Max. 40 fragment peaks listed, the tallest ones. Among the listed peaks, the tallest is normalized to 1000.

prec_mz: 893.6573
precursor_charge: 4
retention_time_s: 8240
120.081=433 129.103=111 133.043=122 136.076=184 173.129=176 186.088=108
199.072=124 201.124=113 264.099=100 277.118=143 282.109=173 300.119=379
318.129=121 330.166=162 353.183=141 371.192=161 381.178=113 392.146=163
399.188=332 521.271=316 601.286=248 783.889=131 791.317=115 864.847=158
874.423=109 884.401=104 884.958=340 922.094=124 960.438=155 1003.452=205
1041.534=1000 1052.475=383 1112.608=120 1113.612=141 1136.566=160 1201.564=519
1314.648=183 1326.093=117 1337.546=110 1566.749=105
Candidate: ESTVFEDLSDEAERDEYELLC(cam)PDNTRKPVD
Conf.: 0.90
PTMs: carbamidomethylation on C21
Monoisotopic mass: 3570.5944 Da
Explained intensity: 71%
Taxon: Homo sapiens
Observed mass: 3570.600 Da
Order not shown by the fragments: E1-T3, S9-L19, P22-K27, P28-D30
Identified fragments: 120.081: Imm-F; 133.043: Imm-C(cam); 136.076: Imm-Y; 173.129: internal-TV-CO; 199.072: b2-H2O; 201.124: internal-TV; 277.118: internal-FE; 300.119: b3-H2O; 318.129: b3; 330.166: y3; 392.146: internal-FED; 399.188: b4-H2O; 521.271: y9++; 601.286: y10++; 884.401: y22+++; 922.094: y23+++; 960.438: y24+++; 1003.452: y25+++; 1041.534: y9; 1052.475: y26+++; 1201.564: y10; 1314.648: y11; 1326.093: y22++

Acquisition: The sample was sourced from Homo sapiens. Fragmented by HCD.